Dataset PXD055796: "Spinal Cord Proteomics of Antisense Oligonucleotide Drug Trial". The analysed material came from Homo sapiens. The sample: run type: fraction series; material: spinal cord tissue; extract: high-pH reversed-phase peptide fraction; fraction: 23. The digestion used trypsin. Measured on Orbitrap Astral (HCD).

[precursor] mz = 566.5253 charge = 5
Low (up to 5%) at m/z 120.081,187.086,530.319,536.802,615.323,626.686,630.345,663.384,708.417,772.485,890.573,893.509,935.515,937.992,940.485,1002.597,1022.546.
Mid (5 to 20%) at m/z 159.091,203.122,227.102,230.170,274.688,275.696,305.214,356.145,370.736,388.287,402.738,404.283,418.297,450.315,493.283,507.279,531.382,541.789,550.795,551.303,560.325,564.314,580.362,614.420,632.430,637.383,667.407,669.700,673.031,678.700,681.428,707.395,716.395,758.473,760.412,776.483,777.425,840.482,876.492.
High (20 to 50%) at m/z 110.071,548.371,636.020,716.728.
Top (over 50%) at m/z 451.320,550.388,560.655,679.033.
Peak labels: y1 (451.320); y2 (550.388); y2^2 (275.696); y3 (681.428); b1 (404.283); b2 (564.314); b3 (663.384); b4 (777.425); b5 (876.492); b6^2 (507.279); b7^2 (550.795); b9^2 (840.482); b9^3 (560.655); b11^3 (636.020); b12^3 (679.033); b13^3 (716.728); b14^3 (760.412); b7-H2O^2 (541.789); b8-H2O^2 (615.323); internal PE (227.102); internal PEE (356.145); internal SFK[+304.2071] (667.407); immonium H (110.071); immonium F (120.081); tag ion (305.214)
Proposed peptide: [+304.2071]-VC[+57.0215]VNVHSFK[+304.2071]PEELMVK[+304.2071]
Assignment confidence: 99%
Formula: C109[13C]21H213N25[15N]6O33S2; Theoretical neutral mass: 2827.5910 Da; Error: -0.3 ppm; Share of listed intensity explained: 64%; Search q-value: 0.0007; Precursor neutral mass: 2827.590 Da; Order taken from the database: F8-K9, P10-E11